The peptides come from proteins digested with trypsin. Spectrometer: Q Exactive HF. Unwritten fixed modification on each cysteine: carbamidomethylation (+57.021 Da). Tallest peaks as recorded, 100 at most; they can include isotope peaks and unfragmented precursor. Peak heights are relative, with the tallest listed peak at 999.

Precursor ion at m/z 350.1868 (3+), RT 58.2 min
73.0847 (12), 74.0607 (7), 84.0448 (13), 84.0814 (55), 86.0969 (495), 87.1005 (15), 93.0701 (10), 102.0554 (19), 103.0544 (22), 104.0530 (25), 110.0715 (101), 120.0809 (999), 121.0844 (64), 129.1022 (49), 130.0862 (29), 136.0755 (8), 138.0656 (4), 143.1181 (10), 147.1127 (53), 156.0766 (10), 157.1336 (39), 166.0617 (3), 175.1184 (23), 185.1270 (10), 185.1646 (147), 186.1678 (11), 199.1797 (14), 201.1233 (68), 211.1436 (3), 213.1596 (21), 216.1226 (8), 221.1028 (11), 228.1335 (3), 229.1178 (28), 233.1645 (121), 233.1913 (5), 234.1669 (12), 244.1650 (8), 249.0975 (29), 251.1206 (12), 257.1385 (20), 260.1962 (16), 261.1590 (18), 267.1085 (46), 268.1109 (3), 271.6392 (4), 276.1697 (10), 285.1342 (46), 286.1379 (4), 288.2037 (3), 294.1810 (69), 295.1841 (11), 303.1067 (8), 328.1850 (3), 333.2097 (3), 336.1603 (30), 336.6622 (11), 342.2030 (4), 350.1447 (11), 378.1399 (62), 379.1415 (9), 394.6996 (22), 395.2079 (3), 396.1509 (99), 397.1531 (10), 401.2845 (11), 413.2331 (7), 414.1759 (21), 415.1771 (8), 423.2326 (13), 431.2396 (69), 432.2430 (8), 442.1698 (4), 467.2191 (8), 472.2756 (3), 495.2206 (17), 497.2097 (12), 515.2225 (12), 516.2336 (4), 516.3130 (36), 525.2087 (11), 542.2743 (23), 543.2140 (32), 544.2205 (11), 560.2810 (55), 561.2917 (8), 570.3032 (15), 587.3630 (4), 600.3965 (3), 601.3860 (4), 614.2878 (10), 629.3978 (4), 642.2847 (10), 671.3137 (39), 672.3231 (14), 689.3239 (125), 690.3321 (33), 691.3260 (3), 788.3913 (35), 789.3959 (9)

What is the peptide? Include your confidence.
FLVEEHFK
Estimated confidence: firm, 99%

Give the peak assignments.
y1++ 74.0607
immonium E-H2O 84.0448
immonium K-NH3 84.0814
immonium L/I 86.0969
immonium L/I isotope 87.1005
immonium E 102.0554
immonium H 110.0715
immonium F 120.0809
immonium F isotope 121.0844
y1-H2O 129.1022
y1-NH3 130.0862
y1 147.1127
int(LV-CO) 185.1646
int(LV-CO) isotope 186.1678
int(VE-CO) 201.1233
int(LV) 213.1596
y3++ 216.1226
int(VE) 229.1178
a2 233.1645
a2 isotope 234.1669
int(EH-H2O) 249.0975
int(HF-CO) 257.1385
b2 261.1590
int(EH) 267.1085
int(EH) isotope 268.1109
y4-H2O++ 271.6392
y2-H2O 276.1697
int(HF) 285.1342
int(HF) isotope 286.1379
y2 294.1810
y2 isotope 295.1841
y5-H2O++ 336.1603
y5-H2O++ isotope 336.6622
int(LVE) 342.2030
int(EEH-H2O) 378.1399
int(EEH-H2O) isotope 379.1415
y6++ 394.6996
int(EEH) 396.1509
int(EEH) isotope 397.1531
int(EHF) 414.1759
int(EHF) isotope 415.1771
y3 431.2396
y3 isotope 432.2430
int(VEEH) 495.2206
y4-H2O 542.2743
y4 560.2810
y5-H2O 671.3137
y5-H2O isotope 672.3231
y5 689.3239
y5 isotope 690.3321
y6 788.3913
y6 isotope 789.3959

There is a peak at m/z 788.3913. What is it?
The ion at m/z 788.3913 is y6, corresponding to the last 6 residues (VEEHFK), charge 1+.